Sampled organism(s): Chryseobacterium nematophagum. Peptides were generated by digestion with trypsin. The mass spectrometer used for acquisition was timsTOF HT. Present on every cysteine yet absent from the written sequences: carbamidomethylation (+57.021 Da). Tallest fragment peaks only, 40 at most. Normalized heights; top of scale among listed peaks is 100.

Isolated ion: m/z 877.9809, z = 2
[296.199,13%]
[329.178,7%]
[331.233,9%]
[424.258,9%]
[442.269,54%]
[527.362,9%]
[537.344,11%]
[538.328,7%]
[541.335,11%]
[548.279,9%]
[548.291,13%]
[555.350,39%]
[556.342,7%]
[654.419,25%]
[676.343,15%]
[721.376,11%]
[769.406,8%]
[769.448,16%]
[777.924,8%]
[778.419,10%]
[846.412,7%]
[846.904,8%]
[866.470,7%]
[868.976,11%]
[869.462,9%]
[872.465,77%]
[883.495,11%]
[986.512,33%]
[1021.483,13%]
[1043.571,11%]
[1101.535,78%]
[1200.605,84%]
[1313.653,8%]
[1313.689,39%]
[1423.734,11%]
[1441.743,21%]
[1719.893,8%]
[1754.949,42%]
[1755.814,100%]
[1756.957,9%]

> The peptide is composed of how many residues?
The peptide has 16 residues.

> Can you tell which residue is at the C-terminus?
Lysine (K)

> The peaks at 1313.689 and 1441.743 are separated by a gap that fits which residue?
The gap equals 128.054 and corresponds to glutamine (Q), which has a residue mass of 128.059.

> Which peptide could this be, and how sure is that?
1. LSLQIVDNPVQNGMVK, probability 0.99

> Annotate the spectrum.
296.199 b3-H2O, 424.258 b4-H2O, 442.269 b4, 537.344 b5-H2O, 538.328 b5-NH3, 548.291 y5, 555.350 b5, 654.419 b6, 676.343 y6, 721.376 y13^2, 769.406 y14-NH3^2, 769.448 b7, 777.924 y14^2, 778.419 y14^2+i, 866.470 b8-NH3, 868.976 parent-H2O^2, 869.462 parent-NH3^2, 872.465 y8, 883.495 b8, 986.512 y9, 1101.535 y10, 1200.605 y11, 1313.689 y12, 1423.734 y13-H2O, 1441.743 y13, 1754.949 parent

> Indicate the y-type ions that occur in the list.
y5, y6, y8, y9, y10, y11, y12, y13 and y14.

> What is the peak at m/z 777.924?
Assignment for m/z 777.924: y14^2, i.e. the last 14 residues (LQIVDNPVQNGMVK), charge 2+.

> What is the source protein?
T9SS C-terminal target domain-containing protein (D1632_01235, A0A3M7LGC4), residues 869 to 884 (not unique: other genes encoding it, 1).